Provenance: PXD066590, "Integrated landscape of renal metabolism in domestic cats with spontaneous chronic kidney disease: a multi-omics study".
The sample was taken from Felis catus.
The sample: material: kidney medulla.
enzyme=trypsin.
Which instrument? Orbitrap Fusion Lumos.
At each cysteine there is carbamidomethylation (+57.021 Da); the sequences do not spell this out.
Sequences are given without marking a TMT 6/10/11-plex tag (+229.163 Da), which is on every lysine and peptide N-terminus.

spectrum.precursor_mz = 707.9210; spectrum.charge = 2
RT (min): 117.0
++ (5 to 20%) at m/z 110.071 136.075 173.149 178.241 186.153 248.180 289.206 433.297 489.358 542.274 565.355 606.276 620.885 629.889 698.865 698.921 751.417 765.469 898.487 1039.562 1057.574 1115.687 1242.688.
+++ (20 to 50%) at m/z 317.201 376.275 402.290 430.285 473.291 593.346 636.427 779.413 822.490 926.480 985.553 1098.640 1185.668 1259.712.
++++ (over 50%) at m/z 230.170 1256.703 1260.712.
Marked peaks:
mz,ion
376.28,y(1) +K
489.36,y(2) +L
636.43,y(3) +F
765.47,y(4) +E
822.49,y(5) +G
985.55,y(6) +Y
1098.64,y(7) +I
317.20,b(1) +S
430.29,b(2) +I
593.35,b(3) +Y
779.41,b(5) +GE
926.48,b(6) +F
1039.56,b(7) +L
289.21,a(1)
402.29,a(2)
565.36,a(3)
751.42,a(5)
898.49,a(6)
136.08,imm Y
230.17,tag ion
Leading candidate: SIYGEFLK (very high, 99%)
Theoretical neutral mass: 1413.8273 Da; Precursor error: +0.1 ppm; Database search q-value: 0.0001; Protein match: Aldehyde dehydrogenase domain-containing protein (ALDH8A1, A0ABI7X8L8); Residues the ladder does not order: none